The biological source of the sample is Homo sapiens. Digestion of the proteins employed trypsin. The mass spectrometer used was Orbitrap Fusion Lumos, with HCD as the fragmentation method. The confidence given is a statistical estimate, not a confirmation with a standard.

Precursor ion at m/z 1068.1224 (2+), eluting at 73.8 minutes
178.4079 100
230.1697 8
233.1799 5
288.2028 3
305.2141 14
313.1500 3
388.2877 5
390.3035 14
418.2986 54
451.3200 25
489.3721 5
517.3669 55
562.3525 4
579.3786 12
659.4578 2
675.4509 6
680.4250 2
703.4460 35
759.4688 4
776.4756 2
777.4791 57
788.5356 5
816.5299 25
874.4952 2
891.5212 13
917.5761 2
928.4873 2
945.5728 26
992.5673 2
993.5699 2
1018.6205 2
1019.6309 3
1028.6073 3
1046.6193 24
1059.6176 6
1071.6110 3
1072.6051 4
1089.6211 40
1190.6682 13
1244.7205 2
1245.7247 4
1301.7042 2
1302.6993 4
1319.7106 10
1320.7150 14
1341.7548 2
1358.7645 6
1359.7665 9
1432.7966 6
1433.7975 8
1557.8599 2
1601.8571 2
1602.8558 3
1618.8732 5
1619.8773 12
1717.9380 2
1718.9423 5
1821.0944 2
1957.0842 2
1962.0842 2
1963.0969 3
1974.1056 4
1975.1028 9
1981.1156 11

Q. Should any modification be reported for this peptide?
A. Yes, the peptide carries a TMTpro tag on the N-terminus and a TMTpro tag on K13.

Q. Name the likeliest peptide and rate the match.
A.
#1 (+304.21)-LVWIETPTNPTQK(+304.21)	confident, 99%

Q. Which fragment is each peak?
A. y1 451.3200, y2 579.3786, y3 680.4250, y4 777.4791, y5 891.5212, y6 992.5673, y7 1089.6211, y8 1190.6682, y9 1319.7106, y10 1432.7966, y11 1618.8732, y12 1717.9380, b1 418.2986, b2 517.3669, b3 703.4460, b4 816.5299, b5 945.5728, b6 1046.6193, b8 1244.7205, b9 1358.7645, y2-17 562.3525, y4-18 759.4688, y5-17 874.4952, y7-18 1071.6110, y7-17 1072.6051, y9-18 1301.7042, y11-17 1601.8571, b6-18 1028.6073, a1 390.3035, a2 489.3721, a3 675.4509, a4 788.5356, a5 917.5761, a6 1018.6205, parent-17^2+ 1059.6176, int. PTN 313.1500, whole tag 305.2141, y6 13C 993.5699, a6 13C 1019.6309, y9 13C 1320.7150, b9 13C 1359.7665, y10 13C 1433.7975, y11-17 13C 1602.8558

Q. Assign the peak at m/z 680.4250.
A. m/z 680.4250 is identified as y3, representing the last 3 residues (TQK), charge 1+.